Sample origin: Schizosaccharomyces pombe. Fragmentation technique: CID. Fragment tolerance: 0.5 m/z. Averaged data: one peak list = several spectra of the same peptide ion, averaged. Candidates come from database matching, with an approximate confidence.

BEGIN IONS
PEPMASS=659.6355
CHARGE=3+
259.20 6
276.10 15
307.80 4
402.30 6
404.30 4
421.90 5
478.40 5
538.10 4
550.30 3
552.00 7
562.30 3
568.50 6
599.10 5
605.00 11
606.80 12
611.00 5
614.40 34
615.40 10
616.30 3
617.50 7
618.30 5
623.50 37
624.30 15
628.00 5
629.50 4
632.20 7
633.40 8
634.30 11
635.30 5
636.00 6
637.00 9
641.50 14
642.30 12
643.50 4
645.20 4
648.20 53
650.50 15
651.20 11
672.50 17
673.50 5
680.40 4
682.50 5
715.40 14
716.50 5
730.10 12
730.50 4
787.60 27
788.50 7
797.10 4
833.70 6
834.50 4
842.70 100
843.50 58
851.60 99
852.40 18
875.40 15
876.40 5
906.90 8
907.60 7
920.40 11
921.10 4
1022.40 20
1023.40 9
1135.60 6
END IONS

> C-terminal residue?
Arginine, R.

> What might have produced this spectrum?
FQQDDAHIFC(cam)TPDQVR
Estimated confidence: 0.99

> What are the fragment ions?
* 276.10 = b2+
* 307.80 = y5++
* 402.30 = y3+
* 404.30 = b3+
* 478.40 = b8++
* 552.00 = b9++
* 568.50 = y9++
* 614.40 = y5+
* 615.40 = y5+ isotope
* 634.30 = b5+
* 635.30 = b5+ isotope
* 637.00 = y10++
* 672.50 = y11++
* 682.50 = b11++
* 715.40 = y6+
* 716.50 = y6+ isotope
* 730.10 = y12++
* 787.60 = y13++
* 851.60 = y14++
* 875.40 = y7+
* 876.40 = y7+ isotope
* 1022.40 = y8+
* 1023.40 = y8+ isotope
* 1135.60 = y9+

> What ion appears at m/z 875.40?
The signal at m/z 875.40 corresponds to y7+, namely the last 7 residues (CTPDQVR), charge 1+.

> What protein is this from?
Threonine--tRNA ligase, cytoplasmic (ths1, P87144), residues 426 to 441.

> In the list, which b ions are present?
b2, b3, b5, b8, b9 and b11.